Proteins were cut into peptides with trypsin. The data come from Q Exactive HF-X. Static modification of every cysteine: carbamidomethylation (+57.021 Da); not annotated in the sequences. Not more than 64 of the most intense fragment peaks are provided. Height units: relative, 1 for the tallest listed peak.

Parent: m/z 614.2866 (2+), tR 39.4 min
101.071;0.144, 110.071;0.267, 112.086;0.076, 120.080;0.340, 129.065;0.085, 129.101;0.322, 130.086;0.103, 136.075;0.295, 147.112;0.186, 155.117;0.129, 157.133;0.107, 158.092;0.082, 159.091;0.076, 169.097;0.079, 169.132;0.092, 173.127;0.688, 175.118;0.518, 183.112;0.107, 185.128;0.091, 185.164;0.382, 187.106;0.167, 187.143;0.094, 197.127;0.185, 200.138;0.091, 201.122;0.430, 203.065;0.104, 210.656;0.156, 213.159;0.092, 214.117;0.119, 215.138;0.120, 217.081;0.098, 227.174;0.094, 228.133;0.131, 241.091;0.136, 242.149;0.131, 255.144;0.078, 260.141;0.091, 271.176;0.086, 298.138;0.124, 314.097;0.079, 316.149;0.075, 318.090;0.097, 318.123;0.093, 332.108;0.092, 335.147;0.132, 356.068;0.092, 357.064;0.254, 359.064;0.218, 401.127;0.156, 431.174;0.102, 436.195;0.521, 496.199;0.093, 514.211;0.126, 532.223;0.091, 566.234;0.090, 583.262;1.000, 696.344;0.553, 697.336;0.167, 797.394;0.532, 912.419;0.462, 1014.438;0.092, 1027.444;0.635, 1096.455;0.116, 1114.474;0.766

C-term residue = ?
Arginine, written R.

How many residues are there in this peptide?
A total of 10 residues.

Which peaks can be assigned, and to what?
583.262,y4
1114.474,y9
173.127,a2
1027.444,y8
696.344,y5
797.394,y6
436.195,y3
175.118,y1
912.419,y7
201.122,b2
120.080,F immonium
197.127,internal TL-H2O
335.147,y2
514.211,b5-H2O
298.138,b3-H2O
215.138,internal TL
183.112,b2-H2O
203.065,internal SD
431.174,b4
217.081,internal DT
318.090,internal SDD
187.143,internal TL-CO
318.123,y2-NH3
332.108,internal DDT
532.223,b5
566.234,y4-NH3
158.092,y1-NH3
314.097,internal DDT-H2O
112.086,R-NH3 immonium
316.149,b3

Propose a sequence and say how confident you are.
LSDDTLFTCR, probability 99%

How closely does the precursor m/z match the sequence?
The calculated m/z is 614.2873, so the error is -1.2 ppm.

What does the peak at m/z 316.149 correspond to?
The signal at m/z 316.149 corresponds to b3, namely the first 3 residues (LSD), charge 1+.

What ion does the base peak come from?
m/z 583.262 is identified as y4, representing the last 4 residues (FTCR), charge 1+.

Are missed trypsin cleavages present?
Missed cleavages: none.